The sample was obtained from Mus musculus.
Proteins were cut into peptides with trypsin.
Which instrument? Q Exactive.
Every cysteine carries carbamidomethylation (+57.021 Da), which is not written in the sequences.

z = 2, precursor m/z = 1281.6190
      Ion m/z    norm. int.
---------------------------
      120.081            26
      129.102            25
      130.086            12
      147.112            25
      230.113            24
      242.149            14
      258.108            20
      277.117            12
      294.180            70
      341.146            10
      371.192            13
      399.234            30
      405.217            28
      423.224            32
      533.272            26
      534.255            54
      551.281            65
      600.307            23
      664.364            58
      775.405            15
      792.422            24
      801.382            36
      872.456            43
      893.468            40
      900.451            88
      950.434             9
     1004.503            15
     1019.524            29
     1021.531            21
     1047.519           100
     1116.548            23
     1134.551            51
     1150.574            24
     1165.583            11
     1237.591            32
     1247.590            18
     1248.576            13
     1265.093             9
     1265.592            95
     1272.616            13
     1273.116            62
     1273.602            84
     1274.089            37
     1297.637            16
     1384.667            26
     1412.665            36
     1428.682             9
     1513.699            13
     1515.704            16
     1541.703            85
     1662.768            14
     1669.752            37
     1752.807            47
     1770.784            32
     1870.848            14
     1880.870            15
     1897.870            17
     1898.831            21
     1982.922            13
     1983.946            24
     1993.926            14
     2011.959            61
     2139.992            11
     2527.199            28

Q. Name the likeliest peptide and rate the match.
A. RIEGGSSNVFSMFEQTQIQEFK
Est. probability: 99%

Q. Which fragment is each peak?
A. 120.081 = F immonium, 129.102 = y1-H2O, 130.086 = y1-NH3, 147.112 = y1, 230.113 = int(QT), 242.149 = int(QI), 258.108 = int(EQ), 277.117 = int(FE), 294.180 = y2, 371.192 = int(IQE), 399.234 = b3, 405.217 = y3-H2O, 423.224 = y3, 533.272 = y4-H2O, 534.255 = y4-NH3, 551.281 = y4, 600.307 = b6, 664.364 = y5, 775.405 = y6-NH3, 792.422 = y6, 801.382 = b8, 872.456 = a9, 893.468 = y7, 900.451 = b9, 1004.503 = y8-NH3, 1019.524 = a10, 1021.531 = y8, 1047.519 = b10, 1116.548 = b11-H2O, 1134.551 = b11, 1150.574 = y9, 1237.591 = a12, 1247.590 = b12-H2O, 1248.576 = b12-NH3, 1265.592 = b12, 1272.616 = precursor-H2O²⁺, 1297.637 = y10, 1384.667 = a13, 1412.665 = b13, 1428.682 = y11, 1513.699 = a14, 1515.704 = y12, 1541.703 = b14, 1662.768 = y13, 1669.752 = b15, 1752.807 = b16-H2O, 1880.870 = b17-H2O, 1983.946 = a18, 1993.926 = b18-H2O, 2011.959 = b18, 2139.992 = b19

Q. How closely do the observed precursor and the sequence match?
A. The expected m/z is 1281.6183, making the error +0.5 ppm.

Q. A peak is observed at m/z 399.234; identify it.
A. Assignment for m/z 399.234: b3, i.e. the first 3 residues (RIE), charge 1+.

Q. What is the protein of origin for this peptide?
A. Myosin regulatory light chain 2, ventricular/cardiac muscle isoform (Myl2, P51667), residues 9 to 30; the same sequence is also encoded elsewhere (other genes: 1).